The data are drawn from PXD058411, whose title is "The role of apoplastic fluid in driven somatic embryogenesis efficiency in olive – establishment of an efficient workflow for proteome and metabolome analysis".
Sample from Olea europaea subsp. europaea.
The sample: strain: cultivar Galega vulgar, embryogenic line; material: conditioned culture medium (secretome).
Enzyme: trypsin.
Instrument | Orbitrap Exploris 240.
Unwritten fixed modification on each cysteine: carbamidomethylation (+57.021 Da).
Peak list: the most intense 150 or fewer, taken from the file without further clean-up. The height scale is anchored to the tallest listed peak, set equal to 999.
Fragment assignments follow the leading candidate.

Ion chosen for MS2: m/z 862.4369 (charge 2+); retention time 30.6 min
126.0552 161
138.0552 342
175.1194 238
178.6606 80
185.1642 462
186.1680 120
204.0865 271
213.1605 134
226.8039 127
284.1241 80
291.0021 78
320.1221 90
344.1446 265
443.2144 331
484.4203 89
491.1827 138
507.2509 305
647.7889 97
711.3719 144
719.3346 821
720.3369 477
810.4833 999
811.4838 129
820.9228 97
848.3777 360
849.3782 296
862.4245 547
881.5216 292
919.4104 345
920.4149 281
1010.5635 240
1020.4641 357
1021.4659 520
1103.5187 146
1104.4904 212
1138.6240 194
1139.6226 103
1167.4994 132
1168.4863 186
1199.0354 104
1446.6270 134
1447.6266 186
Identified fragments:
- 810.4833: y7
- 881.5216: y8
- 1010.5635: y9
- 175.1194: y1
- 1138.6240: y10
- 711.3719: y13²⁺
- 811.4838: y7 13C
- 1139.6226: y10 13C
- 284.1241: int(PGE)
Proposed sequence: SASGPGEQEAPPNLTLR
Match confidence: very likely, 90%
Mods: none
Formula: C72H118N22O27
Share of listed intensity explained: 23%
Bond coverage: 6 of 16
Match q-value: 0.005
Measured neutral mass: 1722.859 Da
Residues the ladder does not order: S1-G4, P5-E7, P11-L16